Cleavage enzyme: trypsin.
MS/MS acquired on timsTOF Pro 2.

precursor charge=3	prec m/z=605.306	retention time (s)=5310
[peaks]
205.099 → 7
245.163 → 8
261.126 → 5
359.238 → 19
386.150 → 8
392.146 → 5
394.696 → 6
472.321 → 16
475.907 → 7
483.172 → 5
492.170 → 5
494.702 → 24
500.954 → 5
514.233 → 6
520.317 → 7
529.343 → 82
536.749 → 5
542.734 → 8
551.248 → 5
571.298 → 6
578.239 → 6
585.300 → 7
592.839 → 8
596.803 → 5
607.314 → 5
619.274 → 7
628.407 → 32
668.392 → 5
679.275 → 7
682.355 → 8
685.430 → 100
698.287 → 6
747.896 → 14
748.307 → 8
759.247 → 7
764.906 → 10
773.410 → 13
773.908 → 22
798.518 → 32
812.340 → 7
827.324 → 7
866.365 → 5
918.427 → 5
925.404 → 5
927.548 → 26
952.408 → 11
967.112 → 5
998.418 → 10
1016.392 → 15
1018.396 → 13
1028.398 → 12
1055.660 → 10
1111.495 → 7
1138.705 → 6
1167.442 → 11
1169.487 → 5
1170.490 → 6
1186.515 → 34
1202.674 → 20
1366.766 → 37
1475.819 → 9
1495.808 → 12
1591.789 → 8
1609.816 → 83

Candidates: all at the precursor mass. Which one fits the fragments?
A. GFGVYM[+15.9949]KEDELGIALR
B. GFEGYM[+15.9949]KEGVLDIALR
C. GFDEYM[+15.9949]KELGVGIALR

C - GFDEYM[+15.9949]KELGVGIALR.

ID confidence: 0.99
Fragment ions: 205.10: b2; 359.24: y3; 392.15: int(FDE); 472.32: y4; 529.34: y5; 592.84: y11-H2O^2; 628.41: y6; 668.39: y7-NH3; 685.43: y7; 747.90: y13^2; 759.25: b6; 798.52: y8; 927.55: y9; 1016.39: b8; 1055.66: y10; 1111.50: b9-H2O; 1169.49: b10-NH3; 1170.49: b10-NH3 iso1; 1186.52: b10; 1202.67: y11; 1591.79: y14-H2O; 1609.82: y14